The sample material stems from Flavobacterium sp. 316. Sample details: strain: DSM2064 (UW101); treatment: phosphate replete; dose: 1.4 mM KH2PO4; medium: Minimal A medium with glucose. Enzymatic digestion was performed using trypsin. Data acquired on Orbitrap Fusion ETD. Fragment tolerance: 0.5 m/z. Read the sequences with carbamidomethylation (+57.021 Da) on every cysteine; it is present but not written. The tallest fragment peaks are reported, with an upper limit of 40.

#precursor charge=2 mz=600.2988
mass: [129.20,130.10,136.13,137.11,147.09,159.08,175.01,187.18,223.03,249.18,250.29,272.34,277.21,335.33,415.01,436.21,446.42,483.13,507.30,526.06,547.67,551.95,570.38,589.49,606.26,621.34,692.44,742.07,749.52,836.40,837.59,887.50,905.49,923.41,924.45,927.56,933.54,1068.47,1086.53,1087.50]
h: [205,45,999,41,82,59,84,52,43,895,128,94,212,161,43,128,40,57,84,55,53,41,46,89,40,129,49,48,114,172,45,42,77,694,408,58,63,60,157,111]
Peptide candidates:
#1 IYSSGANATSTK (prob. 99%)
Formula: C50H82N14O20 | Mass error: +0.1 ppm | Matched intensity: 80% | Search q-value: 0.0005 | Observed mass: 1198.583 Da | Order not shown by the fragments: S10-T11
Peak assignments:
147.09  y1
335.33  y3
436.21  y4
507.30  y5
621.34  y6
692.44  y7
749.52  y8
836.40  y9
923.41  y10
1086.53  y11
277.21  b2
129.20  y1-H2O
905.49  y10-H2O
1068.47  y11-H2O
249.18  a2
136.13  immonium Y
837.59  y9+i
924.45  y10+i
1087.50  y11+i